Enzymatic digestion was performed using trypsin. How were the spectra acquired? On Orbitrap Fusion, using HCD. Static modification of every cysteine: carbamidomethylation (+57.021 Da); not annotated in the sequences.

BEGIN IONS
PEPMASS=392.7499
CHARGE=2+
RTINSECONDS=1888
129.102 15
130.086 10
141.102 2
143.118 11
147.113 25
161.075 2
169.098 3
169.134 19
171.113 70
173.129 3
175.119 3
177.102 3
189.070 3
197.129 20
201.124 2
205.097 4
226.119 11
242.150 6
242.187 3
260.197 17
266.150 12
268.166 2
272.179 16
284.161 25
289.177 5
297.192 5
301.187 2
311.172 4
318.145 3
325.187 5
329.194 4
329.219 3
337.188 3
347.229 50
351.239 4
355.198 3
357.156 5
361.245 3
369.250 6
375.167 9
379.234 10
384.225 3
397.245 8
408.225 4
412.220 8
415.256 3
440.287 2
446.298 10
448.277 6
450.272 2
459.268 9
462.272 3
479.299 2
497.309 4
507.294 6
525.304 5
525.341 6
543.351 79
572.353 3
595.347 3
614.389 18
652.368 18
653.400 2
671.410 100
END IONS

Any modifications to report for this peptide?
No, none.

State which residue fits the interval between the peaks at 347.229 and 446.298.
The separation is 99.069, consistent with valine (V) at residue mass 99.068.

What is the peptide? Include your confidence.
IGAPVSLK (near certain)

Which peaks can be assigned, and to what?
y7+ 671.410; y5+ 543.351; b2+ 171.113; y3+ 347.229; y1+ 147.113; internal PVS 284.161; internal PV 197.129; internal PV-CO 169.134; y6+ 614.389; y2+ 260.197; y5++ 272.179; y1-H2O+ 129.102; internal PVS-H2O 266.150; a2+ 143.118; internal GAP 226.119; y4+ 446.298; y1-NH3+ 130.086; internal PVSL 397.245; b3+ 242.150; y5-H2O+ 525.341; b6-H2O+ 507.294; internal GAPV 325.187; b6+ 525.304; a6+ 497.309; internal SL-CO 173.129; y3-H2O+ 329.219; internal AP 169.098; internal APVS 355.198; y2-H2O+ 242.187; internal AP-CO 141.102; y7-H2O+ 653.400; internal SL 201.124; internal APV 268.166
Apparently also in the isolation window: MGFSTIK/2 at m/z 392.21, with b2+ 189.070; y3+ 361.245; y4+ 448.277; y5+ 595.347; y6+ 652.368